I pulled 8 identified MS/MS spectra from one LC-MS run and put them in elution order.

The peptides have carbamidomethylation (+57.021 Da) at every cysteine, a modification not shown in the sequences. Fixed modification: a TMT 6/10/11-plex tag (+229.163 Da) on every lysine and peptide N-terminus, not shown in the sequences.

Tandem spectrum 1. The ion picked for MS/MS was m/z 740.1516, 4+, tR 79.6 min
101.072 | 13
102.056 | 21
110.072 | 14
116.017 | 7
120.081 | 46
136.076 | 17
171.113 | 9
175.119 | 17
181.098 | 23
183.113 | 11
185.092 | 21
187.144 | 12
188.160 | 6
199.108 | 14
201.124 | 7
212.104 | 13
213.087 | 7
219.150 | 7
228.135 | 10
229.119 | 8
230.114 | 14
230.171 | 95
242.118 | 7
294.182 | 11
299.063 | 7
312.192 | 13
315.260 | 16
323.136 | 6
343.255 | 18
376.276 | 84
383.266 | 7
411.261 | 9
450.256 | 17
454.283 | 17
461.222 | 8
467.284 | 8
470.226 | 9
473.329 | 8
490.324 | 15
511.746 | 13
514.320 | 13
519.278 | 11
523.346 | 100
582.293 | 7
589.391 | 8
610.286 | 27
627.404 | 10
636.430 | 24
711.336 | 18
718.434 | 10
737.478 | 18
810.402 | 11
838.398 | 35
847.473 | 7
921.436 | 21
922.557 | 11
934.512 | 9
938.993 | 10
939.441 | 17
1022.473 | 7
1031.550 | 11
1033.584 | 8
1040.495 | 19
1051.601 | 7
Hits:
#1 GYCEVTTPTLVQTQVEGGATLFK	0.99
Elemental formula: C126[13C]8H215N29[15N]2O41S | From protein: Asparagine--tRNA ligase, cytoplasmic (Nars1, Q8BP47) | Precursor neutral mass: 2956.577 Da
Peak labels: 101.072 immonium Q; 102.056 immonium E; 120.081 immonium F; 136.076 immonium Y; 171.113 int. TP-CO; 181.098 int. TP-H2O; 183.113 int. VT-H2O; 199.108 int. TP; 201.124 int. VT; 212.104 int. QT-H2O; 228.135 int. VQ; 229.119 int. EV; 230.114 int. QT; 230.171 whole tag; 294.182 int. PTL-H2O; 312.192 int. PTL; 376.276 y1; 411.261 int. PTLV; 450.256 b2; 523.346 y2; 582.293 a3; 610.286 b3; 636.430 y3; 737.478 y4; 810.402 a5; 838.398 b5; 921.436 b6-H2O; 922.557 y7; 939.441 b6; 1033.584 y8-H2O; 1040.495 b7; 1051.601 y8

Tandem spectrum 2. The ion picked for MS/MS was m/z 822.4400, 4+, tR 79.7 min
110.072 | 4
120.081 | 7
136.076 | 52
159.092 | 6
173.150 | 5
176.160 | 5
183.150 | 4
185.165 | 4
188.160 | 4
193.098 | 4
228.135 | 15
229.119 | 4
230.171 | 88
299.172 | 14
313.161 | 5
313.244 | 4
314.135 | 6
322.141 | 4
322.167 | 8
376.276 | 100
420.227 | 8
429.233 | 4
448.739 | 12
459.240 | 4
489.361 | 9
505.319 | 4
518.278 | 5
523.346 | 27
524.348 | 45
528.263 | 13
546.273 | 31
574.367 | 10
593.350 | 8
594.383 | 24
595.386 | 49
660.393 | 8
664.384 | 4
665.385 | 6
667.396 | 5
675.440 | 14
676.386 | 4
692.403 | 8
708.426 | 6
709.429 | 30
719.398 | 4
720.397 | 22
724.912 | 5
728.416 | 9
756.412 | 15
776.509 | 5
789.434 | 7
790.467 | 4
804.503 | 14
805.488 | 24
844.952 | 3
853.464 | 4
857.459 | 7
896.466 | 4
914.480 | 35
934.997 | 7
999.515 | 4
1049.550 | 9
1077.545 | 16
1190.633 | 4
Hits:
#1 DGGSPITGYLVEYQEEGDKDWIK	0.99
Elemental formula: C140[13C]12H231N30[15N]3O47 | From protein: Titin (Ttn, A2ASS6) | Precursor neutral mass: 3285.731 Da
Peak labels: 136.076 immonium Y; 159.092 immonium W; 229.119 int. VE; 230.171 whole tag; 322.141 int. TGY; 376.276 y1; 459.240 b3; 489.361 y2; 518.278 a4; 528.263 b4-H2O; 546.273 b4; 574.367 y5++; 660.393 y7++; 675.440 y3; 724.912 y8++; 728.416 a6; 756.412 b6; 789.434 y9++; 790.467 y4; 844.952 y10-NH3++; 853.464 y10++; 857.459 b7; 896.466 b8-H2O; 914.480 b8; 934.997 y11++; 999.515 y12++; 1049.550 a9; 1077.545 b9; 1190.633 b10

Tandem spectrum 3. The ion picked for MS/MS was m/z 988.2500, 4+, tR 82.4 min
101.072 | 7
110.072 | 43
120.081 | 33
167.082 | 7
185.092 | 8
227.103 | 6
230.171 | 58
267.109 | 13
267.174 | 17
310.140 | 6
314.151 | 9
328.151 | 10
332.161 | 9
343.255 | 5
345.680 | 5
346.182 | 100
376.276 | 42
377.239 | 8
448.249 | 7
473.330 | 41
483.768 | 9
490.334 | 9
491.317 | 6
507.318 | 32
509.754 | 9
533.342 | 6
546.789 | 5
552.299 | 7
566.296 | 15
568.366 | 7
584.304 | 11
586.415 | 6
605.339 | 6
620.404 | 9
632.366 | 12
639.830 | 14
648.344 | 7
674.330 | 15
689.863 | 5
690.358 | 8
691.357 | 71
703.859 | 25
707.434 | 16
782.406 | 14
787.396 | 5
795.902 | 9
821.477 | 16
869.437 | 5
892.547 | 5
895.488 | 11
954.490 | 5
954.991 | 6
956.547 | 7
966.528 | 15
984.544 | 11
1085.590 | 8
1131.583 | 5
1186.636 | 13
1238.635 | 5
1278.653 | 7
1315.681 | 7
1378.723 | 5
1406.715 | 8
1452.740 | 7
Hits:
#1 FRCPETLFQPSFIGMESAGIHETTYNSIMK	0.90
Elemental formula: C171[13C]8H275N41[15N]2O51S3 | Precursor neutral mass: 3948.971 Da
Peak labels: 101.072 immonium Q; 110.072 immonium H; 120.081 immonium F; 230.171 whole tag; 267.174 b2++; 310.140 int. PET-H2O; 314.151 int. PSF-H2O; 328.151 int. PET; 332.161 int. PSF; 376.276 y1; 377.239 b1; 483.768 y6-H2O++; 507.318 y2; 533.342 b2; 620.404 y3; 707.434 y4; 821.477 y5; 966.528 y6-H2O; 984.544 y6; 1085.590 y7; 1186.636 y8; 1315.681 y9; 1452.740 y10

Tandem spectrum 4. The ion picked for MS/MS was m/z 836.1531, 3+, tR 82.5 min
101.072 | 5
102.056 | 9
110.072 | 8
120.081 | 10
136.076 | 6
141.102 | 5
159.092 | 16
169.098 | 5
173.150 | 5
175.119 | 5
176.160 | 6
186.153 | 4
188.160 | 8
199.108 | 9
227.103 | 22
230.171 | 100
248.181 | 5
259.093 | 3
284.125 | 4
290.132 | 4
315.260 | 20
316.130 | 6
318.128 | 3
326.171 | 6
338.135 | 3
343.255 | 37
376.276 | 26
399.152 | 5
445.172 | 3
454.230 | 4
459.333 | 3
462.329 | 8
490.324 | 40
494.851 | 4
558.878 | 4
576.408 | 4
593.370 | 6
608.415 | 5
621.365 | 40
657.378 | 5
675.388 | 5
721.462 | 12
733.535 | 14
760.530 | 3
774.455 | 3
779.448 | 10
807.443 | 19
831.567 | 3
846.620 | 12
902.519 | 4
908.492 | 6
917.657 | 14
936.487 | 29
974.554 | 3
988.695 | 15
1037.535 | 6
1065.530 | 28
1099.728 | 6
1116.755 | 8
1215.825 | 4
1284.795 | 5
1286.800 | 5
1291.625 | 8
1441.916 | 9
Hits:
#1 LFMWEEPEVQAALKK	0.99
Elemental formula: C109[13C]12H191N22[15N]3O29S | From protein: C->U-editing enzyme APOBEC-2 (Apobec2, Q9WV35) | Precursor neutral mass: 2505.437 Da
Peak labels: 101.072 immonium Q; 102.056 immonium E; 120.081 immonium F; 159.092 immonium W; 199.108 int. EP-CO; 227.103 int. EP; 230.171 whole tag; 259.093 int. EE; 290.132 int. MW-CO; 315.260 a1; 316.130 int. WE; 318.128 int. MW; 326.171 int. PEV; 343.255 b1; 376.276 y1; 445.172 int. WEE; 454.230 int. PEVQ; 459.333 y4++; 462.329 a2; 490.324 b2; 494.851 y5++; 558.878 y6++; 593.370 a3; 608.415 y7++; 621.365 b3; 721.462 y9++; 733.535 y2; 779.448 a4; 807.443 b4; 846.620 y3; 908.492 a5; 917.657 y4; 936.487 b5; 988.695 y5; 1037.535 a6; 1065.530 b6; 1099.728 y6-NH3; 1116.755 y6; 1215.825 y7; 1291.625 b8; 1441.916 y9

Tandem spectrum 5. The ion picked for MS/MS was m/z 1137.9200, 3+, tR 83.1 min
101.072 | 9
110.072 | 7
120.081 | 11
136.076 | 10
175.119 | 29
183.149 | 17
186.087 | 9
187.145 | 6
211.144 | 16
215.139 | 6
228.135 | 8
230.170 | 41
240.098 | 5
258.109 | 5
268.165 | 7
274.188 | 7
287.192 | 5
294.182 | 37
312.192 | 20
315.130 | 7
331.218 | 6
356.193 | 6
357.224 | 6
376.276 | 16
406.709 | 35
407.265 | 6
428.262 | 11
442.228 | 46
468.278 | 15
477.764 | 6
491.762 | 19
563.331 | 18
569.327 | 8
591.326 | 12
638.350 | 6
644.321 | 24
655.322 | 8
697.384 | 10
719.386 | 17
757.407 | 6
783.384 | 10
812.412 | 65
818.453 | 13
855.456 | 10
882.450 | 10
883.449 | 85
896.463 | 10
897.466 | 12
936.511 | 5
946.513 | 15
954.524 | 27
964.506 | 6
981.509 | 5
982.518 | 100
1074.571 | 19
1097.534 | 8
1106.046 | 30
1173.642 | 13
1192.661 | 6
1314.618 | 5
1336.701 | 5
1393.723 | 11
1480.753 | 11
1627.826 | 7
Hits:
#1 THTQDAVPLTLGQEFSGYVQQVQYAM(ox)VR	0.90
Elemental formula: C148[13C]4H236N39[15N]O47S | From protein: Fumarate hydratase, mitochondrial (Fh, P97807) | Precursor neutral mass: 3410.738 Da
Peak labels: 101.072 immonium Q; 110.072 immonium H; 120.081 immonium F; 136.076 immonium Y; 175.119 y1; 183.149 int. PL-CO; 186.087 int. GQ; 187.145 int. LT-CO; 211.144 int. PL; 215.139 int. LT; 228.135 int. VQ; 230.170 whole tag; 240.098 int. QE-H2O; 258.109 int. QE; 268.165 int. AVP; 274.188 y2; 294.182 int. PLT-H2O; 312.192 int. PLT; 315.130 int. QDA; 331.218 b1; 356.193 int. VQQ; 357.224 y3-CH4SO; 406.709 b5++; 428.262 y4-CH4SO; 442.228 b6++; 468.278 b2; 491.762 b7++; 569.327 b3; 591.326 y5-CH4SO; 638.350 b10-H2O++; 655.322 y5; 697.384 b4; 719.386 y6-CH4SO; 783.384 y6; 812.412 b5; 818.453 y7-CH4SO; 855.456 a6; 882.450 y7; 883.449 b6; 946.513 y8-CH4SO; 954.524 a7; 964.506 b7-H2O; 982.518 b7; 1074.571 y9-CH4SO; 1173.642 y10-CH4SO; 1192.661 b9; 1336.701 y11-CH4SO; 1393.723 y12-CH4SO; 1480.753 y13-CH4SO; 1627.826 y14-CH4SO
Probably mixed in: GQNDLM(ox)GTAEDFADQFLR/2 at m/z 1137.04, with 563.331 y4; 644.321 b4; 757.407 b5; 896.463 y7

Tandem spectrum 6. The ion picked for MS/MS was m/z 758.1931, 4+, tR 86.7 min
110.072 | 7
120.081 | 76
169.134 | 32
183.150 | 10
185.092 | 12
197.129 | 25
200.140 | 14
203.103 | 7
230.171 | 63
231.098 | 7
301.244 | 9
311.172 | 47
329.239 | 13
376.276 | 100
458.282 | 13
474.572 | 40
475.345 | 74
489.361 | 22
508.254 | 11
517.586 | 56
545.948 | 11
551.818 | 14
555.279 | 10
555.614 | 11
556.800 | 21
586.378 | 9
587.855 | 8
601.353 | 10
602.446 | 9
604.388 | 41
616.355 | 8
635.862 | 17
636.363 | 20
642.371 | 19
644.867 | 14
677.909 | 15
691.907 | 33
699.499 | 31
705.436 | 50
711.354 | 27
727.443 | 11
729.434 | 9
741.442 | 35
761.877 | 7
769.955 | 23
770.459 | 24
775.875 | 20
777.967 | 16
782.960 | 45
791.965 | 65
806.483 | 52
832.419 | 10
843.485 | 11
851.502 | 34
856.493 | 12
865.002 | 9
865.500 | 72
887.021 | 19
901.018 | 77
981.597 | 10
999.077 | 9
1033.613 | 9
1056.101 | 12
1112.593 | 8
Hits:
#1 VETGILRPGMVVTFAPVNITTEVK	0.99
Elemental formula: C132[13C]8H235N31[15N]2O38S | From protein: Elongation factor 1-alpha 2 (Eef1a2, P62631) | Precursor neutral mass: 3028.743 Da
Peak labels: 120.081 immonium F; 169.134 int. PV-CO; 185.092 int. TT-H2O; 197.129 int. PV; 203.103 int. TT; 230.171 whole tag; 231.098 int. ET; 301.244 a1; 311.172 int. PVN; 329.239 b1; 376.276 y1; 458.282 b2; 475.345 y2; 586.378 y3-H2O; 604.388 y3; 616.355 b4; 642.371 b10++; 691.907 b11++; 705.436 y4; 729.434 b5; 741.442 b12++; 782.960 b13-H2O++; 791.965 b13++; 806.483 y5; 856.493 b14-H2O++; 865.002 y14-H2O++; 865.500 b14++; 901.018 b15++; 981.597 b7-NH3; 999.077 b17++; 1033.613 y7; 1056.101 b18++

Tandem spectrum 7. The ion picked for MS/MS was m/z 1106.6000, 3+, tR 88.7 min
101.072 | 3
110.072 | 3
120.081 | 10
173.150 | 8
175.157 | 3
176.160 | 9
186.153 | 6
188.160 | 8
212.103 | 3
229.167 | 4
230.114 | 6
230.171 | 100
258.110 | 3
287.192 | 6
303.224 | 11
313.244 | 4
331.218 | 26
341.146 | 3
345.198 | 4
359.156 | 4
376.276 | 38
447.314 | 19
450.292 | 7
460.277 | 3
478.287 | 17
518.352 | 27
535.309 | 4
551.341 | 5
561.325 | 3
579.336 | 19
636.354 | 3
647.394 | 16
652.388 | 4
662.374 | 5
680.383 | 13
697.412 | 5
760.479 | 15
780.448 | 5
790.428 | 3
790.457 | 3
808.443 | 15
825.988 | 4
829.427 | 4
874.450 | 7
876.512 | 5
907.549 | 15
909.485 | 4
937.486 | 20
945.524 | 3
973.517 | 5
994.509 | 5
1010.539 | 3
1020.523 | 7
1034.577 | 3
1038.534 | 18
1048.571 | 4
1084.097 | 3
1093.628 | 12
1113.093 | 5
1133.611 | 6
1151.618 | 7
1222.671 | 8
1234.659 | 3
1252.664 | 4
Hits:
#1 TFTTQETITNAETAKEWFLEAAK	0.99
Elemental formula: C142[13C]12H240N31[15N]3O46 | Precursor neutral mass: 3316.778 Da
Peak labels: 101.072 immonium Q; 120.081 immonium F; 212.103 int. TQ-H2O; 230.114 int. TQ; 230.171 whole tag; 258.110 int. QE; 303.224 a1; 331.218 b1; 341.146 int. TQE-H2O; 359.156 int. TQE; 376.276 y1; 447.314 y2; 450.292 a2; 460.277 b2-H2O; 478.287 b2; 518.352 y3; 551.341 a3; 561.325 b3-H2O; 579.336 b3; 647.394 y4; 652.388 a4; 662.374 b4-H2O; 680.383 b4; 760.479 y5; 780.448 a5; 790.428 b5-H2O; 808.443 b5; 825.988 y10++; 876.512 y11++; 907.549 y6; 909.485 a6; 937.486 b6; 1010.539 a7; 1020.523 b7-H2O; 1038.534 b7; 1048.571 b15++; 1084.097 y15++; 1093.628 y7; 1113.093 b16++; 1133.611 b8-H2O; 1151.618 b8; 1222.671 y8; 1234.659 b9-H2O; 1252.664 b9

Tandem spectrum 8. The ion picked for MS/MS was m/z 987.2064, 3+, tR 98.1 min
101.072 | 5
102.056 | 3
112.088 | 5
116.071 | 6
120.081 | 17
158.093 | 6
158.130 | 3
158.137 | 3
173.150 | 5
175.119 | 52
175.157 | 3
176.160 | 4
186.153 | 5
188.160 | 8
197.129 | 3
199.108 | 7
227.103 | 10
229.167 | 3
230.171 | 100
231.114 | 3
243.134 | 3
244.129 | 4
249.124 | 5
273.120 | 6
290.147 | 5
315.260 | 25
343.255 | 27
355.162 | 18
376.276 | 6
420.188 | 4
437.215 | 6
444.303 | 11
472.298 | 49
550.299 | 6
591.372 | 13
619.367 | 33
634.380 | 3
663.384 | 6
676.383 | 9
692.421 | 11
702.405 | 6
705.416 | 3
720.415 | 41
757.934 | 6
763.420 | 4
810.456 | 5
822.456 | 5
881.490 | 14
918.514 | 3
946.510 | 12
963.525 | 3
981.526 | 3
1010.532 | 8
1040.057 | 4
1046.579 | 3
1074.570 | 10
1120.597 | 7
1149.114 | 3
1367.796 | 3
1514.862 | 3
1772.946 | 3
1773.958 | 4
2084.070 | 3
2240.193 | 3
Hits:
#1 IEFTPEQIEEFKEAFLLFDR	0.99
Elemental formula: C134[13C]8H213N27[15N]2O39 | From protein: Myosin light chain 3 (Myl3, P09542) | Precursor neutral mass: 2958.597 Da
Peak labels: 101.072 immonium Q; 102.056 immonium E; 112.088 immonium R-NH3; 120.081 immonium F; 158.093 y1-NH3; 175.119 y1; 199.108 int. TP; 227.103 int. PE; 230.171 whole tag; 231.114 int. FT-H2O; 243.134 int. IE; 249.124 int. FT; 273.120 y2-NH3; 290.147 y2; 315.260 a1; 343.255 b1; 355.162 int. PEQ; 420.188 y3-NH3; 437.215 y3; 444.303 a2; 472.298 b2; 550.299 y4; 591.372 a3; 619.367 b3; 634.380 int. EFK; 663.384 y5; 692.421 a4; 702.405 b4-H2O; 705.416 int. FKEA; 720.415 b4; 757.934 y10++; 763.420 int. EEFK; 810.456 y6; 822.456 y11++; 881.490 y7; 918.514 a6; 946.510 b6; 981.526 precursor-NH3+++; 1010.532 y8; 1040.057 b13++; 1046.579 a7; 1074.570 b7; 1120.597 y16++; 1149.114 b15++; 1367.796 y9; 1514.862 y10; 1772.946 y12; 1773.958 y12 M+1; 2240.193 y16

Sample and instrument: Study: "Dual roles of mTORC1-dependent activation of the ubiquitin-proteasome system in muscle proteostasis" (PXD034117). The sample analysed here came from Mus musculus. Gastrocnemius or tibialis anterior lysed in SDC, trypsin digested, TMT 10-plex labeled, high-pH fractionated into 12 fractions; nanoLC (EASY-nLC 1000, C18, 90 min gradient) on Q Exactive HF, HCD. The sample: material: skeletal muscle. Enzyme: trypsin. Acquisition was done on Q Exactive HF.